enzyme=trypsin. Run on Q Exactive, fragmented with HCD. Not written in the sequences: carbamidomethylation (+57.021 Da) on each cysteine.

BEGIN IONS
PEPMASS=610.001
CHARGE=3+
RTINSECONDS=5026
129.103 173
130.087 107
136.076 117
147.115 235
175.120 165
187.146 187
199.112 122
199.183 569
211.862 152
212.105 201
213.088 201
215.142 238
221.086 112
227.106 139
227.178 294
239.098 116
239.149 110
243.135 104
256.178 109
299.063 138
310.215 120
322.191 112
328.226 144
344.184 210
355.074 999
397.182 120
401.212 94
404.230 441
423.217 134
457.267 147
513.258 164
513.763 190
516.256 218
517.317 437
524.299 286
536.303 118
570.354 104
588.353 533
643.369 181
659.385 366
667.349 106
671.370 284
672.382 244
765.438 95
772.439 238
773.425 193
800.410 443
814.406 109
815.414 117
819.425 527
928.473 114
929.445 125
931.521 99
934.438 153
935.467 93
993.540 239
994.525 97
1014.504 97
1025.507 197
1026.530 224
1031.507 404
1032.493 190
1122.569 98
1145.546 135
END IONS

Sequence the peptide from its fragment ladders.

For precursor m/z 610.001 and charge 3+: neutral mass 1826.981 Da.

From a start of water plus a proton (19.018), the y ions read from the C-terminal end:
y1 175.120: +156.102 = R
y3 404.230: +229.110 = perhaps Q + T (order unknown)
y4 517.317: +113.087 = L/I
y5 588.353: +71.036 = A
y6 659.385: +71.032 = A
y7 819.425: +160.040 = C(+57.02)
y8 934.438: +115.013 = D
y9 1031.507: +97.069 = P
y10 1145.546: +114.039 = N
Between the last y ion and the whole peptide (MH+): 682.44 = unidentified residues

Series: b; read from: N-terminus; start: a proton (1.007):
b2 227.178: +226.171 = maybe L/I + L/I
b3 328.226: +101.048 = T
b5 570.354: +242.128 = perhaps E + L/I, or K + N (order unknown)

Joining the ladders at b 570.354 and y 1145.546: 113.10 = L/I

So far the sequence reads [gap 226.171]T[gap 242.128]LNPDCAAL[gap 229.110]R, with masses in place of the unread parts. L = Leu or Ile.

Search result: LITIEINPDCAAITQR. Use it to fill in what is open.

The gap of 226.171 is LI, calculated 226.168.
The gap of 242.128 is IE, calculated 242.127.
The gap of 229.110 is TQ, calculated 229.106.
Calculated mass 1826.956 Da; observed 1826.981 Da.

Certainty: 0.99
Matched peaks:
175.120: y1
199.183: a2
227.178: b2
310.215: b3-H2O
328.226: b3
344.184: internal-TIE
401.212: y7-H2O²⁺
404.230: y3
457.267: internal-ITIE
516.256: y9²⁺
517.317: y4
570.354: b5
588.353: y5
659.385: y6
819.425: y7
934.438: y8
1031.507: y9
1145.546: y10